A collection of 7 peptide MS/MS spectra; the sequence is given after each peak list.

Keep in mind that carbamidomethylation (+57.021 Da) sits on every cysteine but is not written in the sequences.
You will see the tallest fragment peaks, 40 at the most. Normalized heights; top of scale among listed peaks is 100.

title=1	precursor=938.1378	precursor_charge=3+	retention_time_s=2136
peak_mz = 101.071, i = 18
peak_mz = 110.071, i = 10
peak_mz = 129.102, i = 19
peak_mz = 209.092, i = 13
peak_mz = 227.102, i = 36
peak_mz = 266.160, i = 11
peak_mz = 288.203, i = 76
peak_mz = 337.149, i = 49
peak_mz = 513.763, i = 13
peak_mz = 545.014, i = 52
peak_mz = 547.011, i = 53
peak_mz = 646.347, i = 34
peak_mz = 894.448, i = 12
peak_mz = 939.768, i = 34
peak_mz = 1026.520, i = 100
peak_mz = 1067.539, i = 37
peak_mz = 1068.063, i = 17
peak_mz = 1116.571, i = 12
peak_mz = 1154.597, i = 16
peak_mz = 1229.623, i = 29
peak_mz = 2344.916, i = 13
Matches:
  EPQPEVAAAEEEKLHKPPADSGVDLR (0.90)
Chemical formula: C121H194N34O43 | Calculated mass: 2811.4039 Da
Assigned peaks:
m/z 101.071: Q immonium
m/z 110.071: H immonium
m/z 209.092: b2-H2O
m/z 227.102: b2
m/z 266.160: HK internal
m/z 288.203: y2
m/z 337.149: b3-H2O
m/z 513.763: y10++
m/z 646.347: y6
m/z 1026.520: y10
m/z 1116.571: y21++
m/z 1154.597: y11
m/z 1229.623: y23++

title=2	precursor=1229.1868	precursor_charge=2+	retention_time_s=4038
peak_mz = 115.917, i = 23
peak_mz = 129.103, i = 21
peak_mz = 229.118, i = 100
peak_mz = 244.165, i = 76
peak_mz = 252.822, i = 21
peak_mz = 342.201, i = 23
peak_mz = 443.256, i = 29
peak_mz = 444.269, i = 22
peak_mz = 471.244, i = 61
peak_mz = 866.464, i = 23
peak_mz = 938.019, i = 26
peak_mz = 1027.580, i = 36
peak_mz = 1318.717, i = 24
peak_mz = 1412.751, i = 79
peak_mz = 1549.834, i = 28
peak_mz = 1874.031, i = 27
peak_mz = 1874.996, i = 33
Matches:
  EVIELPVKHPELFEALGIAQPK (0.90)
Chemical formula: C115H185N27O32 | Calculated mass: 2456.3679 Da
Assigned peaks:
m/z 129.103: y1-H2O
m/z 229.118: b2
m/z 244.165: y2
m/z 342.201: b3
m/z 443.256: y4
m/z 471.244: b4
m/z 866.464: b15++
m/z 1027.580: b9-H2O
m/z 1412.751: y13
m/z 1549.834: y14
m/z 1874.031: y17

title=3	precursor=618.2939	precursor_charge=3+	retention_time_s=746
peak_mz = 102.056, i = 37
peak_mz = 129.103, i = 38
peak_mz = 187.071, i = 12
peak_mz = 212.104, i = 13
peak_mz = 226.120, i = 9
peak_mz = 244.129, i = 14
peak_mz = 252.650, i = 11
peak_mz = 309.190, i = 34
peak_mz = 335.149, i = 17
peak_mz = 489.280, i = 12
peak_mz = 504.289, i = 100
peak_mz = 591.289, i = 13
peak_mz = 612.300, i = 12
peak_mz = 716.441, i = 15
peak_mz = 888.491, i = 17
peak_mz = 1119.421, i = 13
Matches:
  EGAEDKM(ox)TSGDVLSNRK (0.90)
Chemical formula: C73H125N23O31S | Calculated mass: 1851.8633 Da
Assigned peaks:
m/z 102.056: a1
m/z 129.103: y1-H2O
m/z 187.071: b2
m/z 244.129: DK internal
m/z 252.650: y4++
m/z 309.190: y5++
m/z 504.289: y4
m/z 612.300: y11++
m/z 716.441: y6
m/z 888.491: y8
m/z 1119.421: b11-H2O

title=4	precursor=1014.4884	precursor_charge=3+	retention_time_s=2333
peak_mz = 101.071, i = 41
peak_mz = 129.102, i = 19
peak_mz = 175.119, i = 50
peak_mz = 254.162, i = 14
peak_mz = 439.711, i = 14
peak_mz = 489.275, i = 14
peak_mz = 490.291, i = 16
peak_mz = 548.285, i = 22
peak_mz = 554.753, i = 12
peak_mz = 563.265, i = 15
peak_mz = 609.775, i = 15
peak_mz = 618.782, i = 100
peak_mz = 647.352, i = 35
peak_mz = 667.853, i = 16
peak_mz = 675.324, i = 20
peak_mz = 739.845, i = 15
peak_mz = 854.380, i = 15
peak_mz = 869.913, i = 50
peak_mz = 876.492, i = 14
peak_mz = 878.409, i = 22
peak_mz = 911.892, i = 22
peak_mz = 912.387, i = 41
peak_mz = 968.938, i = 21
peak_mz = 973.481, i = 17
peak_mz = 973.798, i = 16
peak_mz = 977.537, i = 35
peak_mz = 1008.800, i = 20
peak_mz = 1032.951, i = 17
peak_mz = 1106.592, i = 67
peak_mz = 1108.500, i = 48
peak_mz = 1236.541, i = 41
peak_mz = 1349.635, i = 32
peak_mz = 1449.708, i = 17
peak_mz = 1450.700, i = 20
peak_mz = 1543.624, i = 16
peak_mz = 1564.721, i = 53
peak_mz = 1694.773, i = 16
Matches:
  RPVHGESDTEQLQDDDIETTKVEMLR (0.99)
Chemical formula: C125H205N37O49S | Calculated mass: 3040.4408 Da
Assigned peaks:
m/z 101.071: Q immonium
m/z 175.119: y1
m/z 254.162: b2
m/z 439.711: b8++
m/z 489.275: y8++
m/z 490.291: b4
m/z 548.285: y4
m/z 554.753: b10++
m/z 609.775: b11-H2O++
m/z 618.782: b11++
m/z 647.352: y5
m/z 667.853: y11++
m/z 675.324: b12++
m/z 854.380: b15++
m/z 876.492: y7
m/z 878.409: b8
m/z 911.892: b16++
m/z 912.387: b16++ iso1
m/z 977.537: y8
m/z 1008.800: parent-NH3+++
m/z 1032.951: b18++
m/z 1106.592: y9
m/z 1108.500: b10
m/z 1236.541: b11
m/z 1349.635: b12
m/z 1449.708: y12
m/z 1450.700: y12 iso1

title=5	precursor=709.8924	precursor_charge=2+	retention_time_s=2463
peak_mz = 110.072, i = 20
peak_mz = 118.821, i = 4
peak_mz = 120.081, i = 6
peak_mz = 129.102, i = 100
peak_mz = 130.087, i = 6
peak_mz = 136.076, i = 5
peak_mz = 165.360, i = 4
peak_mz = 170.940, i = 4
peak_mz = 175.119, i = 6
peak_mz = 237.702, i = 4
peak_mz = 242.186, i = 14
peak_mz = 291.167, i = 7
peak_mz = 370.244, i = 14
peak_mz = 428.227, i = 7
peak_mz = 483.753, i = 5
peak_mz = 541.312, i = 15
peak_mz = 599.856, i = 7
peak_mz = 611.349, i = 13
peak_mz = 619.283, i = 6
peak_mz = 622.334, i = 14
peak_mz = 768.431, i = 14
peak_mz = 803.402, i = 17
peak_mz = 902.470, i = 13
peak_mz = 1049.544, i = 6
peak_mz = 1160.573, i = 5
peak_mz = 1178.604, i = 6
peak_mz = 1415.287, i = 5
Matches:
  LKQFVFDLHSGK (0.99)
Chemical formula: C67H103N17O17 | Calculated mass: 1417.7718 Da
Assigned peaks:
m/z 110.072: H immonium
m/z 120.081: F immonium
m/z 129.102: y1-H2O
m/z 130.087: y1-NH3
m/z 242.186: b2
m/z 291.167: y3
m/z 370.244: b3
m/z 428.227: y4
m/z 541.312: y5
m/z 803.402: y7
m/z 902.470: y8
m/z 1049.544: y9
m/z 1160.573: y10-NH3

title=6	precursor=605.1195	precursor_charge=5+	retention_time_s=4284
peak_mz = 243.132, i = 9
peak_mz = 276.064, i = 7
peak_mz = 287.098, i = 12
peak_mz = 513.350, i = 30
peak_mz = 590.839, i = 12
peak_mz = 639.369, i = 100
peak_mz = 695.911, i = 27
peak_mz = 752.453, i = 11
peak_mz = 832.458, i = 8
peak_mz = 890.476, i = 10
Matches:
  DGNASGTTLLEALDCILPPTRPTDKPLR (0.90)
Chemical formula: C129H217N37O44S | Calculated mass: 3020.5601 Da
Assigned peaks:
m/z 243.132: LE internal
m/z 276.064: DC internal
m/z 287.098: b3
m/z 513.350: y4
m/z 590.839: y10++
m/z 639.369: y11++
m/z 695.911: y12++
m/z 752.453: y13++

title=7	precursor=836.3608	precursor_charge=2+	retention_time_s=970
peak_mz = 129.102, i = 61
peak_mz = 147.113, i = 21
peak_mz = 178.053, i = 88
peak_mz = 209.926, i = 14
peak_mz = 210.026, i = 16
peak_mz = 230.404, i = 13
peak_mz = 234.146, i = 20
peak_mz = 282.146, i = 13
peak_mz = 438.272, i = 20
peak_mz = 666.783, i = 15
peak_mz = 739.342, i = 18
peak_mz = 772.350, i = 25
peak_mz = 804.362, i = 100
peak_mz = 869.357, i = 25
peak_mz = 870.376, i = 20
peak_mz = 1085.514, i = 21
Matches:
  KFM(ox)DQHPEM(ox)DFSK (0.90)
Chemical formula: C72H106N18O24S2 | Calculated mass: 1670.7069 Da
Assigned peaks:
m/z 129.102: y1-H2O
m/z 147.113: y1
m/z 234.146: y2
m/z 804.362: parent-CH4SO++
m/z 869.357: y7

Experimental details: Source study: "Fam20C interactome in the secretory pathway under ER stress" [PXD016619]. The sample was taken from Homo sapiens. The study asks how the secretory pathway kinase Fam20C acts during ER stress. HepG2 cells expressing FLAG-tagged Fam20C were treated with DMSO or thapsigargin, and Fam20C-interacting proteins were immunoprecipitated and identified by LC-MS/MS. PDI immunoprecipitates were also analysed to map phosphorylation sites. Recorded for this sample: strain: HepG2; material: cells; genotype: FLAG-tagged Fam20C overexpression; extract: anti-FLAG immunoprecipitation, in-gel digest. Protease: trypsin. Instrument used: Q Exactive. Fragmentation used: HCD.